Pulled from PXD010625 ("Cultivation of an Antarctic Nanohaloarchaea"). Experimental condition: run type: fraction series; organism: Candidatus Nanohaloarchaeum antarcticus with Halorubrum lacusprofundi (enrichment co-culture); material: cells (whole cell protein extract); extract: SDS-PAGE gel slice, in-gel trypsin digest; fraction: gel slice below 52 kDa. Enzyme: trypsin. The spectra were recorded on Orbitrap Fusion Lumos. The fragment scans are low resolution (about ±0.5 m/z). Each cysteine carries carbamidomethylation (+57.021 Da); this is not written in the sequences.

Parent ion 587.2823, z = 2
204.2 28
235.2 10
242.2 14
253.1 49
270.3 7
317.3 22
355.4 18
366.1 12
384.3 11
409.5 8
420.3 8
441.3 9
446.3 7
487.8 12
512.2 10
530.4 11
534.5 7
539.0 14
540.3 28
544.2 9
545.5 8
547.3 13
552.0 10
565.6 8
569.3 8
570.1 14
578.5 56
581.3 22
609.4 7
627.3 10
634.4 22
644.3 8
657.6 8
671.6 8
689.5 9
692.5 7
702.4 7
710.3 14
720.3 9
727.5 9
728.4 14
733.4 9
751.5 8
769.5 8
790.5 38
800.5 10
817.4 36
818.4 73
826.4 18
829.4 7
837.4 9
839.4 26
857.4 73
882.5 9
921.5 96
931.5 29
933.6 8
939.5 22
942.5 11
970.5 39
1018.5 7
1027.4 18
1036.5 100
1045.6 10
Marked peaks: 204.2: y2 +GK; 317.3: y3 +I; 446.3: y4 +E; 547.3: y5 +T; 634.4: y6 +S; 733.4: y7 +V; 790.5: y8 +G; 921.5: y9 +M; 1036.5: y10 +D; 253.1: b2 +HD; 384.3: b3 +M; 441.3: b4 +G; 540.3: b5 +V; 627.3: b6 +S; 728.4: b7 +T; 857.4: b8 +E; 970.5: b9 +I; 1027.4: b10 +G; 1018.5: y10-H2O; 235.2: b2-H2O; 366.1: b3-H2O; 609.4: b6-H2O; 710.3: b7-H2O; 839.4: b8-H2O; 829.4: a8; 578.5: p-H2O 2+
Best candidate: HDMGVSTEIGK - very high
Matched intensity: 59%
Bonds covered: 10 of 10
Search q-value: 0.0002
Neutral mass: 1172.550 Da
Order taken from the database: none